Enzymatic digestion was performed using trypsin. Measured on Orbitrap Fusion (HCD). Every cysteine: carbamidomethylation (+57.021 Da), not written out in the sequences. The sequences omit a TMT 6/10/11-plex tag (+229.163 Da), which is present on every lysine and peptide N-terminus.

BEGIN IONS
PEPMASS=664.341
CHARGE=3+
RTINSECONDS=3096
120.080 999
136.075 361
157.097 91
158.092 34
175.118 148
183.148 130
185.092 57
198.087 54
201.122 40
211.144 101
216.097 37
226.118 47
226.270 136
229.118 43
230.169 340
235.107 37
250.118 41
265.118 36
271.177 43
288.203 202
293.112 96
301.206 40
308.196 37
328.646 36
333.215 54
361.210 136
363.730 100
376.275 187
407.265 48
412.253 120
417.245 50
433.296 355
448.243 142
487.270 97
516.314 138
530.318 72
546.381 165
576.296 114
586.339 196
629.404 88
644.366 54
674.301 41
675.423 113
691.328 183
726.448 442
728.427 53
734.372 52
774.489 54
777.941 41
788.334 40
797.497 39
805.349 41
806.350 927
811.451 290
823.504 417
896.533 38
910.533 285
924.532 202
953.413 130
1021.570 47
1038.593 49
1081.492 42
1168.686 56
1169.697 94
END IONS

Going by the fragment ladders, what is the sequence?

Precursor m/z 664.341 at 3+ works out to 1990.001 Da neutral mass.

The y ions, taken from the C-terminus, build up from water plus a proton (19.018):
y1 175.118: +156.100 = R
y2 288.203: +113.085 = L/I
y3 417.245: +129.042 = E
y4 516.314: +99.069 = V
y5 629.404: +113.090 = L/I
y6 726.448: +97.044 = P
y7 823.504: +97.056 = P
y8 910.533: +87.029 = S
y9 1038.593: +128.060 = Q
Delta mass, final y ion to intact peptide (MH+): 952.42 = residues left unassigned

Starting from a proton (1.007), the b series reads from the N-terminus:
b1 361.210: +360.203 = M with the terminal +229.16
b2 448.243: +87.033 = S
b3 576.296: +128.053 = Q
b4 691.328: +115.032 = D
b5 806.350: +115.022 = D
b6 953.413: +147.063 = F

The matched peptide is MSQDDFQSPPIVELR, calculated mass 1990.003 Da. The steps do not tell L from I, so the letters chosen there are not shown by the ladders.

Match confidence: very strong
Explained peaks: imm. F = 120.080; b5 = 806.350; y6 = 726.448; y7 = 823.504; intact tag = 230.169; y8 = 910.533; y2 = 288.203; b4 = 691.328; y1 = 175.118; b2 = 448.243; y4 = 516.314; b1 = 361.210; int PI-CO = 183.148; b6 = 953.413; y7++ = 412.253; b3 = 576.296; int PI = 211.144; y6++ = 363.730; int SP-CO = 157.097; y5 = 629.404; int SP = 185.092; int SQ-H2O = 198.087; a1 = 333.215; y3 = 417.245; y9 = 1038.593; int PPIV = 407.265; y9-NH3 = 1021.570; y2-NH3 = 271.177; int VE = 229.118; b7 = 1081.492; b4-NH3 = 674.301; b5-H2O = 788.334; int VE-CO = 201.122; int SQ = 216.097; int PPI = 308.196; y1-NH3 = 158.092